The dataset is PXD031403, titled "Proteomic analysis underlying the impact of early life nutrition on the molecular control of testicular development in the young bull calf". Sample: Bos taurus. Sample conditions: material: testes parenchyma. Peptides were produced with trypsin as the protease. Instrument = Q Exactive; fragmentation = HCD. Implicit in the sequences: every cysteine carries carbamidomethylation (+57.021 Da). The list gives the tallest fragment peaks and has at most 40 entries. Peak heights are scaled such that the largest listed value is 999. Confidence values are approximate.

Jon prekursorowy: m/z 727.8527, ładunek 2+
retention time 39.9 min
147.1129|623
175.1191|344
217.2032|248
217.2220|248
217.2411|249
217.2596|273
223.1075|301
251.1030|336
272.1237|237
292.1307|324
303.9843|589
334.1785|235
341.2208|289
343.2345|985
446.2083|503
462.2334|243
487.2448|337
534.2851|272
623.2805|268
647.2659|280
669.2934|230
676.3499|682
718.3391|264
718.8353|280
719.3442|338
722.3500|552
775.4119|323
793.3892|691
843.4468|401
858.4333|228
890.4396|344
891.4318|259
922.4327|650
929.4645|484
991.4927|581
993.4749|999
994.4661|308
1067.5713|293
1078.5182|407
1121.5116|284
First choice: LGYQAEAVETM[Oxidation]AR
ID confidence: 0.99
Calculated mass: 1453.6871 Da; Mass error: +2.6 ppm; Source protein: Neurotrophin receptor associated death domain (NRADD, A0AAF6DLW8); Position in protein: 204-216; Stretches of unproven order: L1-Y3, E9-A12
Fragment matches: 175.1191 [y1], 623.2805 [y5], 722.3500 [y6], 793.3892 [y7], 922.4327 [y8], 993.4749 [y9], 1121.5116 [y10], 334.1785 [b3], 462.2334 [b4], 858.4333 [y8-CH4SO], 929.4645 [y9-CH4SO], 718.8353 [precursor-H2O^2], 719.3442 [precursor-NH3^2], 272.1237 [int. AEA]